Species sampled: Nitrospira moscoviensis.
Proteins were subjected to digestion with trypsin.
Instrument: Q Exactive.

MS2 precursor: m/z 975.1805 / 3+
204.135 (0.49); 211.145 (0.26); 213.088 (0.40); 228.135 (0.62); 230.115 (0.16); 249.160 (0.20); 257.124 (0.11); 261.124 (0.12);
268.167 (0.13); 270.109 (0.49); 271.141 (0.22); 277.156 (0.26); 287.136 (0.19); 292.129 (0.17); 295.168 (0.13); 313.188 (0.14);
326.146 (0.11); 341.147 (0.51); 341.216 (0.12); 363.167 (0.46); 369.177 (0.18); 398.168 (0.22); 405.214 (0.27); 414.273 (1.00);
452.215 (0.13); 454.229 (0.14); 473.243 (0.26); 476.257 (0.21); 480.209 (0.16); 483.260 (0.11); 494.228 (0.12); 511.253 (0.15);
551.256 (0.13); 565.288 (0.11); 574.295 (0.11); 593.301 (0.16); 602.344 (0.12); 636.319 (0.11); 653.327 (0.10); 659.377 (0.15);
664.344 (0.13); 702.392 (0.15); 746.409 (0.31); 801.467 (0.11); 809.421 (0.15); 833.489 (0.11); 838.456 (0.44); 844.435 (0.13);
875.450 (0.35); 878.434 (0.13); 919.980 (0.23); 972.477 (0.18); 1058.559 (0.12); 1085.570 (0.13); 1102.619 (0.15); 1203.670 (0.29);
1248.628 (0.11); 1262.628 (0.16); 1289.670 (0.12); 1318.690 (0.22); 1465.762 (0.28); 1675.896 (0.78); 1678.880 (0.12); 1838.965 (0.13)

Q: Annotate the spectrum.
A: 204.135: y2, 211.145: int. PI, 213.088: int. PD, 249.160: y5-H2O²⁺, 261.124: int. YP, 268.167: int. PLG, 270.109: int. GPD, 277.156: int. YL, 292.129: int. QY, 313.188: int. QLA, 341.147: int. PDQ, 363.167: int. AQY, 369.177: b4, 398.168: int. GPDQ, 405.214: int. QYL, 414.273: y4, 454.229: int. PDQL, 473.243: int. PIFD, 480.209: b5-NH3, 593.301: b6-NH3, 602.344: y6, 653.327: int. PDQLAQ, 659.377: y7, 746.409: y8, 809.421: b8, 838.456: y16²⁺, 875.450: y9, 919.980: y17²⁺, 972.477: b9, 1085.570: b10, 1102.619: y11, 1203.670: y12, 1248.628: b11, 1318.690: y13, 1465.762: y14, 1675.896: y16, 1838.965: y17

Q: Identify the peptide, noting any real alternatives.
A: VGPDQLAQYLYPIFDTKVESGSTPLGK
ID confidence: 99%

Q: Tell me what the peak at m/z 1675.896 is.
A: m/z: 1675.896 | Ion: y16 | Description: the last 16 residues (PIFDTKVESGSTPLGK), charge 1+

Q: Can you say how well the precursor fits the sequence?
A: The calculated m/z comes out at 975.1744, for an error of +6.2 ppm.